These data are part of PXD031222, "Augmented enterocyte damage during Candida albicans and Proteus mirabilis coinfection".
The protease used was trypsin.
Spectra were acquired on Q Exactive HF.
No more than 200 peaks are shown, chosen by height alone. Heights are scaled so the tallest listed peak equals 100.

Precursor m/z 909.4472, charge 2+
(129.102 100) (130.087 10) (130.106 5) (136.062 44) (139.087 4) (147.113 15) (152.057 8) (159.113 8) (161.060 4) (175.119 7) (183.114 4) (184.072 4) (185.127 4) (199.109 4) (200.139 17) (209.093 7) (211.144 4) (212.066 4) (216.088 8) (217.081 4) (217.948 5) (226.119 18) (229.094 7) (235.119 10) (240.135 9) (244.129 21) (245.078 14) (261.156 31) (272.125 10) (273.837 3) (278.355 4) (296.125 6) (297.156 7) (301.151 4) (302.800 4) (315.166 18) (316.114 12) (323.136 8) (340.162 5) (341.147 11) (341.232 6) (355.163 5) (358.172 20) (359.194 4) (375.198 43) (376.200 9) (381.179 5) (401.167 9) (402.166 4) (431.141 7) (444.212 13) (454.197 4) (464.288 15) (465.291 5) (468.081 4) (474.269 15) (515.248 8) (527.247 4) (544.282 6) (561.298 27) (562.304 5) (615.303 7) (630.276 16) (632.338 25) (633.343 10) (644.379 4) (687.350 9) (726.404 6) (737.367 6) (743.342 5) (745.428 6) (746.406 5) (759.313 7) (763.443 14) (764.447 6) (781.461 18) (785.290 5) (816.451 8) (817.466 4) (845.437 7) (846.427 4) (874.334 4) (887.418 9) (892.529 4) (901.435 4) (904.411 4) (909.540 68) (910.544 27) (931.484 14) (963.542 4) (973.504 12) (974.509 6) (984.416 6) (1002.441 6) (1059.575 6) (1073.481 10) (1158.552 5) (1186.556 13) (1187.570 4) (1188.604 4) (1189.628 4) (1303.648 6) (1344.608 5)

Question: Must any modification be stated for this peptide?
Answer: No modification to report.

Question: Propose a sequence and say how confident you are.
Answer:
- AKDEADEKDAIASVNNK (confidence 99%)

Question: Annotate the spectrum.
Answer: y1-H2O = 129.102, y1-NH3 = 130.087, y1-H2O iso1 = 130.106, y1 = 147.113, b2-NH3 = 183.114, int. AI = 185.127, b2 = 200.139, int. DE-CO = 217.081, int. NN = 229.094, y2-NH3 = 244.129, int. DE = 245.078, y2 = 261.156, b3-H2O = 297.156, int. SVN = 301.151, b3 = 315.166, int. DEA = 316.114, y3-NH3 = 358.172, y3 = 375.198, y3 iso1 = 376.200, int. DEAD = 431.141, b4 = 444.212, y4 = 474.269, b5 = 515.248, y5-NH3 = 544.282, y5 = 561.298, y5 iso1 = 562.304, y6-NH3 = 615.303, b6 = 630.276, y6 = 632.338, y6 iso1 = 633.343, y7 = 745.428, b7 = 759.313, y8 = 816.451, b8 = 887.418, y9 = 931.484, b9-H2O = 984.416, b9 = 1002.441, y10 = 1059.575, b10 = 1073.481, b11 = 1186.556, y11 = 1188.604, y12 = 1303.648, b13 = 1344.608

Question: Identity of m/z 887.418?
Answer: m/z 887.418: b8, the first 8 residues (AKDEADEK), charge 1+.

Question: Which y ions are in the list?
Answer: y1, y2, y3, y4, y5, y6, y7, y8, y9, y10, y11 and y12.

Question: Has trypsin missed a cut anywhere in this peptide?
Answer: 2 left uncut: after K2 and K8.